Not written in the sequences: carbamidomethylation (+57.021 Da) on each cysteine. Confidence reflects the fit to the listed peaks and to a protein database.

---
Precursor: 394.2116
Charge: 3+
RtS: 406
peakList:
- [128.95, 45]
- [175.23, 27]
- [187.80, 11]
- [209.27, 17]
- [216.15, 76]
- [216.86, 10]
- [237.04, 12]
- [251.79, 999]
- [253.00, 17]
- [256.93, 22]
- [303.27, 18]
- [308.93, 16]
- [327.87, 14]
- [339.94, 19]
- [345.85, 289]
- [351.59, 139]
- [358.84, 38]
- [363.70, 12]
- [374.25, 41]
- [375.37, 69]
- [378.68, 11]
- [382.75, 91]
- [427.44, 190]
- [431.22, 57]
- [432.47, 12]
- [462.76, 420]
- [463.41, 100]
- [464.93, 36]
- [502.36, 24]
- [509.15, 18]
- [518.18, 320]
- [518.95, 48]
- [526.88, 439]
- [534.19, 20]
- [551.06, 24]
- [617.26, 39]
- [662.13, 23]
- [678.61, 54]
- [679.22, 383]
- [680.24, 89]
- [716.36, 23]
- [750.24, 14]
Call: GAQAHVDAGAKR
P(correct): 0.99
Modifications: none | Calculated monoisotopic mass: 1179.6109 Da | Mass error: +1.8 ppm | Peptide ends: one end was not made by the enzyme
Ion assignments:
mz,ion
374.25,y3
431.22,y4
216.15,y4 2+
502.36,y5
251.79,y5 2+
617.26,y6
716.36,y7
358.84,y7 2+
427.44,y8 2+
462.76,y9 2+
526.88,y10 2+
351.59,y10 3+
128.95,b2
256.93,b3
679.22,b7
345.85,y10-H2O 3+ or y10-NH3 3+
680.24,b7 iso1

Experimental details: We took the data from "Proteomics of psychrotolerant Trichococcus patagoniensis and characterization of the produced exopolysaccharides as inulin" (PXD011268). The sample was prepared from Trichococcus patagoniensis. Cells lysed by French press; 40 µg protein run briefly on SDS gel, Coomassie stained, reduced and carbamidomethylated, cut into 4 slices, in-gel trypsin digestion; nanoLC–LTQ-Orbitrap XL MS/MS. Experimental condition: strain: DSM 18806T; material: cells; treatment: growth at 30 °C; extract: French press lysate, in-gel tryptic digest; fraction: gel slice b. enzyme=trypsin. Fragmentation technique: CID. Expect fragment mass errors of up to 0.5 m/z.